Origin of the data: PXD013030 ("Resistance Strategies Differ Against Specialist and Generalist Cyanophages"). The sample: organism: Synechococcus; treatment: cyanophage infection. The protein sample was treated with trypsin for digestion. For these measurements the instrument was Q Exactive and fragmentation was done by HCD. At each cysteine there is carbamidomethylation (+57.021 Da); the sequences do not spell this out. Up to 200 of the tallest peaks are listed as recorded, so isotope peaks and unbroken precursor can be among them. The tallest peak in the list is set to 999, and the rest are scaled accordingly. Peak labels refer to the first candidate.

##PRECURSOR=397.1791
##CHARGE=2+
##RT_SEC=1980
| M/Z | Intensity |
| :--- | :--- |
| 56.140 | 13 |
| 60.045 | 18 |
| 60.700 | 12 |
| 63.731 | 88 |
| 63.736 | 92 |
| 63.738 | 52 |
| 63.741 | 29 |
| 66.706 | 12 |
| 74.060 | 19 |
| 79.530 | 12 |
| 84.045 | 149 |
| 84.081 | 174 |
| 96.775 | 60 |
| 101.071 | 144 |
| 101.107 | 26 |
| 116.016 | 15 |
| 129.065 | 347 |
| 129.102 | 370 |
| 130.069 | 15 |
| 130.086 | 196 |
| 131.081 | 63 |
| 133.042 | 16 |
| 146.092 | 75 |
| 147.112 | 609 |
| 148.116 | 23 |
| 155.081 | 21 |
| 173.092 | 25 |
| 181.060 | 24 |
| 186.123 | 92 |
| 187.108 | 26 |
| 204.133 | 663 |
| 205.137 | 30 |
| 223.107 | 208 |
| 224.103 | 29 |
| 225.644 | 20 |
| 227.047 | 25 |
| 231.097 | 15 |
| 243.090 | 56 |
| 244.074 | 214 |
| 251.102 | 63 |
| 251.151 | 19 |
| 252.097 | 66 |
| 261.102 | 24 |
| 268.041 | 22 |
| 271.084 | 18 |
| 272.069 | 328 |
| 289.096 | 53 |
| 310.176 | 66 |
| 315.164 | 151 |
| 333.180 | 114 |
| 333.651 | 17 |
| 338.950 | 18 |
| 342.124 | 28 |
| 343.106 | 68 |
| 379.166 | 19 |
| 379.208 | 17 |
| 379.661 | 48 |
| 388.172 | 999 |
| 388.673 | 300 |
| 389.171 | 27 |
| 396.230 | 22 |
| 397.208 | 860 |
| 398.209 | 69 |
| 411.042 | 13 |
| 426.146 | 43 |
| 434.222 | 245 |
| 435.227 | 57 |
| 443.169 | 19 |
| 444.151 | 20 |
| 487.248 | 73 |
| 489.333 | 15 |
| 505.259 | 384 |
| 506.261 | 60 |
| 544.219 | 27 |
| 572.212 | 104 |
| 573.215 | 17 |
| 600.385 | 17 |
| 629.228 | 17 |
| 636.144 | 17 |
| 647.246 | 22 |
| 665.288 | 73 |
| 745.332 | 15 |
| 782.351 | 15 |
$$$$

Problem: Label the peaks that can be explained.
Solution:
mz,ion
74.060,imm. T
84.045,imm. E-H2O
84.081,imm. K-NH3
101.071,a1
101.107,imm. K
129.102,y1-H2O
130.086,y1-NH3
133.042,imm. C(cam)
147.112,y1
148.116,y1 13C
155.081,internal AT-H2O
173.092,internal AT
186.123,y2-H2O
187.108,y2-NH3
204.133,y2
205.137,y2 13C
231.097,internal TE
261.102,a2
271.084,b2-H2O
272.069,b2-NH3
289.096,b2
315.164,y3-H2O
333.180,y3
342.124,b3-H2O
343.106,b3-NH3
388.172,precursor-H2O(2+)
388.673,precursor-H2O(2+) 13C
434.222,y4
435.227,y4 13C
443.169,b4-H2O
444.151,b4-NH3
487.248,y5-H2O
505.259,y5
506.261,y5 13C
572.212,b5-H2O
573.215,b5-H2O 13C
629.228,b6-H2O
647.246,b6
665.288,y6

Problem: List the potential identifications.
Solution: QCATEGK (prob. 99%)

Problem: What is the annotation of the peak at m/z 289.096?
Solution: The signal at m/z 289.096 is annotated b2: the first 2 residues (QC), charge 1+.

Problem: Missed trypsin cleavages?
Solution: The peptide contains none.